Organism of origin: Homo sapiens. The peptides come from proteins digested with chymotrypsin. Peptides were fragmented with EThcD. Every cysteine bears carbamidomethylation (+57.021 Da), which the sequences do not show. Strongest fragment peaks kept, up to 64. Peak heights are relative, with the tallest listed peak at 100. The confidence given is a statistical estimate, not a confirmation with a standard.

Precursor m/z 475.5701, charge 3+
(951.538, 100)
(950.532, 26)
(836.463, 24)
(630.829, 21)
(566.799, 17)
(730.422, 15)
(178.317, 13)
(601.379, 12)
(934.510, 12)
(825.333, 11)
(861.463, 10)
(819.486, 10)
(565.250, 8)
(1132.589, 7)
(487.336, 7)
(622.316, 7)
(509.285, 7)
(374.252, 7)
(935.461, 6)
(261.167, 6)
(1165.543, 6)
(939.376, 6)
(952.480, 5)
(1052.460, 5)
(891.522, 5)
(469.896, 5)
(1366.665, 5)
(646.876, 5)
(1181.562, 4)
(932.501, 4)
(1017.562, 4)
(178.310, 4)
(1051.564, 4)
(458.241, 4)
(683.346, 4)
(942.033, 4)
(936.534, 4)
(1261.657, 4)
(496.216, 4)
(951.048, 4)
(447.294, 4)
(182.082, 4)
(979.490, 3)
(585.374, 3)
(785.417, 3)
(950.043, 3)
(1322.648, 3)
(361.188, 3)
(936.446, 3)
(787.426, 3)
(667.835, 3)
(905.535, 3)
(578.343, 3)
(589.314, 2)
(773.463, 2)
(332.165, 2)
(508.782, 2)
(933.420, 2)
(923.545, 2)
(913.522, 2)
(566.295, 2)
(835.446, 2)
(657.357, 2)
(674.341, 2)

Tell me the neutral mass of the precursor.
M = (m/z − 1.00728) × 3 = 1423.688 Da.

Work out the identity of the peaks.
y(1) +Y (182.082); y(9) (1181.562); z(4) (565.250); z(6) +EM (825.333); z(7) +N (939.376); z(8) +L (1052.460); z(9) +I (1165.543); b(10)²⁺ (622.316); c(2) +SR (261.167); c(3) +I (374.252); c(4) +L (487.336); c(5) +N (601.379); c(6) +E (730.422); c(7) +M (861.463); c(8) +R (1017.562); c(8)²⁺ (509.285); c(9) +D (1132.589); c(9)²⁺ (566.799); c(10)²⁺ +Q (630.829); z(10)+H (1322.648); precursor-NH3³⁺ (469.896)

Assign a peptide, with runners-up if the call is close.
SRILNEMRDQY
Probability correct: 0.99
Alternatives: n/a